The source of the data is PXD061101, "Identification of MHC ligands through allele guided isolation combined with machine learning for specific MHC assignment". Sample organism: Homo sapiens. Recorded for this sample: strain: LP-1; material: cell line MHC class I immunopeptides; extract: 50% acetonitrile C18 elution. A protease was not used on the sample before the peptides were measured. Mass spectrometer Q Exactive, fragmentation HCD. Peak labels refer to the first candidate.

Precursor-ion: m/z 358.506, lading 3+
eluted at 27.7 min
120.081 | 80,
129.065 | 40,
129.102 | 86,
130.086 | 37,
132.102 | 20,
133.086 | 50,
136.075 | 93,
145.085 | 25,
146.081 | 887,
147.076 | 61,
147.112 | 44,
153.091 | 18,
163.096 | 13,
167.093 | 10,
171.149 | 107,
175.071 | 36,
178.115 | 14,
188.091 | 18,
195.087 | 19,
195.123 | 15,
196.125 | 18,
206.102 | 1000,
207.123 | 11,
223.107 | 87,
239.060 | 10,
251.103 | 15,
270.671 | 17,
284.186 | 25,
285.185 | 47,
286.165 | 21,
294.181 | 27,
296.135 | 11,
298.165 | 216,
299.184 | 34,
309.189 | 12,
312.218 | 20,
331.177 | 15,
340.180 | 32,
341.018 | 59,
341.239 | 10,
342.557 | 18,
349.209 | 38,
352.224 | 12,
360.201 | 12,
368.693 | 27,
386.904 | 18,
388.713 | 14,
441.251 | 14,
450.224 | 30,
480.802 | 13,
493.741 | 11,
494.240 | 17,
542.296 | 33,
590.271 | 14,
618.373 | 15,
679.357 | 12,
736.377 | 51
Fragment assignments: imm F (120.08), y1-H2O (129.10), y1-NH3 (130.09), imm Y (136.08), a2 (147.08), y1 (147.11), b2 (175.07), y2 (294.18), y5-H2O²⁺ (331.18), y5²⁺ (340.18), y6²⁺ (368.69), y3 (441.25), y7²⁺ (450.22), y8²⁺ (493.74), y4 (542.30), y5 (679.36), y6 (736.38)
Best hit: SSYGHTFFK, probability 0.99
Chemical formula: C51H68N12O14; Theoretical neutral mass: 1072.4978 Da; Backbone bonds with an ion: 8 of 8; Protein: Puratrophin-1 (PLEKHG4, Q58EX7); Protein positions: 836-844; Residues the ladder does not order: none